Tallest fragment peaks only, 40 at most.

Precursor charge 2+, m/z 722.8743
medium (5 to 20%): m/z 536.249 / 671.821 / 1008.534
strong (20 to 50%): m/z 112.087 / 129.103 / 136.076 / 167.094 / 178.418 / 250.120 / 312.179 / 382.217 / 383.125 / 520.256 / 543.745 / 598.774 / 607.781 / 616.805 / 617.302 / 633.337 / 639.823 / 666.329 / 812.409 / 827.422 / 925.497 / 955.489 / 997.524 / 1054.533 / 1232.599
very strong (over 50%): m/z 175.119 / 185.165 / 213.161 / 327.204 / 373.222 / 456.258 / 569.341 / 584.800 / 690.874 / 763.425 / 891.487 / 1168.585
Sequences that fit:
  LVNYQH(+57.02)LM(+15.99)PTR (90%)
PTMs: carbamidomethylation on H6 and oxidation on M8; Theoretical neutral mass: 1443.7293 Da; Bond coverage: 9 of 10; Measured neutral mass: 1443.734 Da
Ions assigned:
y1	175.119
y3	373.222
y4	520.256
y5	633.337
y6	827.422
y7	955.489
y9	1232.599
y9^2	616.805
y10^2	666.329
b2	213.161
b3	327.204
b6	812.409
b7	925.497
y4-CH4SO	456.258
y5-CH4SO	569.341
y6-CH4SO	763.425
y7-CH4SO	891.487
y9-CH4SO	1168.585
y9-CH4SO^2	584.800
b8-CH4SO	1008.534
b8-H2O	1054.533
a2	185.165
precursor-CH4SO^2	690.874
R-NH3 immonium	112.087
Y immonium	136.076
y9^2 iso1	617.302

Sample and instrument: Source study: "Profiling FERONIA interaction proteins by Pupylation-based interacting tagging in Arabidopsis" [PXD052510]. Taxonomy: Arabidopsis thaliana. The sample: strain: Col-0; extract: anti-FLAG immunoprecipitation of pupylated proteins. Proteins were subjected to digestion with trypsin. Peptides were fragmented with HCD and the spectra were recorded on Orbitrap Fusion Lumos.